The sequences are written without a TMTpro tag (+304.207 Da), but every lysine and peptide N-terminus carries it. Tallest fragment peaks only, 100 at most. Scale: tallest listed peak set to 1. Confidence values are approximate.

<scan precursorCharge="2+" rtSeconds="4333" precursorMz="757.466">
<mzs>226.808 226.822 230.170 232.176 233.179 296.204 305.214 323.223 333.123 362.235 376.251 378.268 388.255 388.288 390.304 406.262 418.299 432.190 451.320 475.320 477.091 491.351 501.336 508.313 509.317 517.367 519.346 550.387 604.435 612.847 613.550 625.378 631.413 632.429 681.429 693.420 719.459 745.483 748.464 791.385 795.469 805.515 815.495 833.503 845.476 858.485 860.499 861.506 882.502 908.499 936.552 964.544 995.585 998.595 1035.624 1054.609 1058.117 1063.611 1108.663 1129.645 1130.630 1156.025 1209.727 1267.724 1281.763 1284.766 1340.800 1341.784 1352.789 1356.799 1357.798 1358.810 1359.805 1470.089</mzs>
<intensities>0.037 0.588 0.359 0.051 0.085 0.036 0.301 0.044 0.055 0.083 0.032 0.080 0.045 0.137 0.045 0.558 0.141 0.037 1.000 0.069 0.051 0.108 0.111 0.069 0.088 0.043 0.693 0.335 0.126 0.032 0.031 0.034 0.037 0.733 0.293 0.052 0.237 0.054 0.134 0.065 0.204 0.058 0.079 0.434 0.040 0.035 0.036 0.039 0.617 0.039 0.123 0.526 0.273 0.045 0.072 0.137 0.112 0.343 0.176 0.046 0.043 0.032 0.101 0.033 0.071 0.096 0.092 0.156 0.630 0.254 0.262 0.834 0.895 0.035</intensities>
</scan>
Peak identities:
intact tag: 305.214
internal SNM: 333.123
a1: 378.268
b1: 406.262
internal SNMV: 432.190
y1: 451.320
a2: 491.351
b2-H2O: 501.336
b2: 519.346
y2: 550.387
a3: 604.435
b3: 632.429
y3: 681.429
b4: 719.459
precursor-H2O++: 748.464
y4: 795.469
b5-H2O: 815.495
b5: 833.503
y5: 882.502
a6: 936.552
b6: 964.544
y6: 995.585
a7: 1035.624
b7: 1063.611
y7: 1108.663
Candidates: {"TLISNMVK": "confident"}
Molecular formula: C55[13C]14H122N12[15N]4O18S
Calculated mass: 1512.9195 Da
From protein: Endolytic murein transglycosylase (mltG, Q6MRF5)
Organism: Bdellovibrio bacteriovorus
Observed mass: 1512.917 Da

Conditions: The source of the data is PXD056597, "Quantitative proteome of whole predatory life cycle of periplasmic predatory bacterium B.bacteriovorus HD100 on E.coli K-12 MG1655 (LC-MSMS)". The sample was sourced from Bdellovibrio bacteriovorus HD100. Recorded for this sample: strain: HD100 and K-12 MG1655; material: cell pellet; genotype: wild type; medium: Ca/HEPES buffer. Proteins were digested with trypsin. The experiment used Orbitrap Fusion Lumos as its mass spectrometer.